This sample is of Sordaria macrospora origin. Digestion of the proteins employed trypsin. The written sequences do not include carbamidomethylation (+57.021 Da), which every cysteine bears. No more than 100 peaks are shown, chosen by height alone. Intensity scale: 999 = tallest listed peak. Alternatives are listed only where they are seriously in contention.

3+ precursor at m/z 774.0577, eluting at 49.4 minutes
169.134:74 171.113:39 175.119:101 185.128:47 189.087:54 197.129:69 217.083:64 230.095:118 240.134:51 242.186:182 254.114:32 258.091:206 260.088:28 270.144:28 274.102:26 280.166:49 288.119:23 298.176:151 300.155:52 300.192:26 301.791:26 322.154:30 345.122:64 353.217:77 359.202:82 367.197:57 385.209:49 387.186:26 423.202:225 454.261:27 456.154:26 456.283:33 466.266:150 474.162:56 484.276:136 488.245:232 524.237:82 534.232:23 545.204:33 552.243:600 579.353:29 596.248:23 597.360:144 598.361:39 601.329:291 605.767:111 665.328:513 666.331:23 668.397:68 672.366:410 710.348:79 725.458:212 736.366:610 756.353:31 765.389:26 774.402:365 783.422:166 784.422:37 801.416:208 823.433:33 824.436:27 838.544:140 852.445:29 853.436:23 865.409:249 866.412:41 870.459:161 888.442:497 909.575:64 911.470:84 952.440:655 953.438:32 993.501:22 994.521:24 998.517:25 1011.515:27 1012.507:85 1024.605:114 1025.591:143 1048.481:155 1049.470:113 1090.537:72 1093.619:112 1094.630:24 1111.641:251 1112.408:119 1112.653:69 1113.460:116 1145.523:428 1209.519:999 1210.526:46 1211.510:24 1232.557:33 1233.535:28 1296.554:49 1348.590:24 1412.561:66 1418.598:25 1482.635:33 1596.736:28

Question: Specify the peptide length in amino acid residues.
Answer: Residue count: 21.

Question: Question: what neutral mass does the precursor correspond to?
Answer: Computed: 2319.151 Da. Method: (m/z − 1.00728) × 3.

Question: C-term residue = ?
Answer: That is arginine (R).

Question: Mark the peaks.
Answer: 175.119 -> y1 | 322.154 -> y2 | 423.202 -> y3 | 552.243 -> y4 | 665.328 -> y5 | 736.366 -> y6 | 865.409 -> y7 | 952.440 -> y8 | 1209.519 -> y10 | 1296.554 -> y11 | 1482.635 -> y13 | 242.186 -> b2 | 725.458 -> b7 | 838.544 -> b8 | 909.575 -> b9 | 1024.605 -> b10 | 1111.641 -> b11 | 359.202 -> y3-64 | 488.245 -> y4-64 | 534.232 -> y4-18 | 601.329 -> y5-64 | 672.366 -> y6-64 | 888.442 -> y8-64 | 1145.523 -> y10-64 | 1232.557 -> y11-64 | 1093.619 -> b11-18 | 169.134 -> int PV-28 | 185.128 -> int LA | 189.087 -> int TS | 197.129 -> int PV | 217.083 -> int SE | 230.095 -> int PC-28 | 258.091 -> int PC | 274.102 -> int ADS | 280.166 -> int PVT-18 | 288.119 -> int SEA | 298.176 -> int PVT | 300.155 -> int LAD | 300.192 -> int SVL | 345.122 -> int SPC | 385.209 -> int PVTS | 387.186 -> int LADS | 474.162 -> int PCSE | 484.276 -> int PVTSV | 545.204 -> int PCSEA | 597.360 -> int PVTSVL | 598.361 -> int PVTSVL iso1 | 666.331 -> y5 iso1 | 866.412 -> y7 iso1 | 953.438 -> y8 iso1 | 1094.630 -> b11-18 iso1 | 1112.653 -> b11 iso1 | 1210.526 -> y10 iso1

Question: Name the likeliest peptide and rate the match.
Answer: LKPVTSVLADSPCSEAIETM[Oxidation]R
Estimated confidence: very strong, 99%
Likely interfering peptide: SGDEM[Oxidation]TSLSDYVAR (2+), giving 260.088 -> b3 | 710.348 -> y6 | 823.433 -> y7 | 1011.515 -> y9